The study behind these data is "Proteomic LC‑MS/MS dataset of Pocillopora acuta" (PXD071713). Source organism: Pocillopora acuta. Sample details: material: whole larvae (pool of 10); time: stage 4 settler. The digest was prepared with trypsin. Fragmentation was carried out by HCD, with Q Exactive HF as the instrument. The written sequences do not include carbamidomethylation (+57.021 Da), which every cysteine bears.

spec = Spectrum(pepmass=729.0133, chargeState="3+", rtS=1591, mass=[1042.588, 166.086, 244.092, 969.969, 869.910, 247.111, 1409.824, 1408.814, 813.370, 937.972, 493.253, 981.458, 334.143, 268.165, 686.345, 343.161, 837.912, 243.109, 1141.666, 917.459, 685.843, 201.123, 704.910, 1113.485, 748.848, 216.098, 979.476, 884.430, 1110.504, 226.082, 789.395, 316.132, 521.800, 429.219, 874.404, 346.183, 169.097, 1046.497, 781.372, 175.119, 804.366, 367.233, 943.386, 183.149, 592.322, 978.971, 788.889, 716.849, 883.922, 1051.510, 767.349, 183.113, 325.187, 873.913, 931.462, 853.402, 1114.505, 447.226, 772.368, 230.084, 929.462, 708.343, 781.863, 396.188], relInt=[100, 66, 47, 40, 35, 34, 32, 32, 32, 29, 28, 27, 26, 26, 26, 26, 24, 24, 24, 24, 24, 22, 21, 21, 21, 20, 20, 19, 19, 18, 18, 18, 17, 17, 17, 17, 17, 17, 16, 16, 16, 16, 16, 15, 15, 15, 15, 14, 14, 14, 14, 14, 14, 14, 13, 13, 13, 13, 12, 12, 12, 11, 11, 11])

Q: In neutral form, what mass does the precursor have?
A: 2184.018 Da, obtained as 3 × (m/z − 1.00728).

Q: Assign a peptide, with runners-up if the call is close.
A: VM[Oxidation]SLIESGNKEGANM[Oxidation]VFGGGR 0.90

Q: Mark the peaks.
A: y1 (175.119) | b2-64 (183.113) | GAN internal (243.109) | b2 (247.111) | b3-18 (316.132) | b3 (334.143) | y4 (346.183) | b4-18 (429.219) | b4 (447.226) | y5 (493.253) | y6 (592.322) | y15-64(2+) (716.849) | y15(2+) (748.848) | y16-64(2+) (781.372) | y8-64 (789.395) | y16-18(2+) (804.366) | y16(2+) (813.370) | y17-64(2+) (837.912) | y8 (853.402) | y17(2+) (869.910) | y18-18(2+) (917.459) | y19-64(2+) (937.972) | y19(2+) (969.969) | y10 (981.458) | y11-64 (1046.497) | y11 (1110.504)

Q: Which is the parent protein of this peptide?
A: Aldehyde dehydrogenase domain-containing protein (pdam_00012855, A0A3M6UUA9, Pocillopora damicornis), residues 380 to 400; the same sequence is also encoded elsewhere (other genes: 1).

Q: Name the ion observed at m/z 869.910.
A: The ion y17(2+) accounts for m/z 869.910: the last 17 residues (IESGNKEGANMVFGGGR), charge 2+.

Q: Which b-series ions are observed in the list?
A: b2, b3 and b4.

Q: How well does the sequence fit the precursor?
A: From the calculated m/z, 729.0174, an error of -5.6 ppm follows.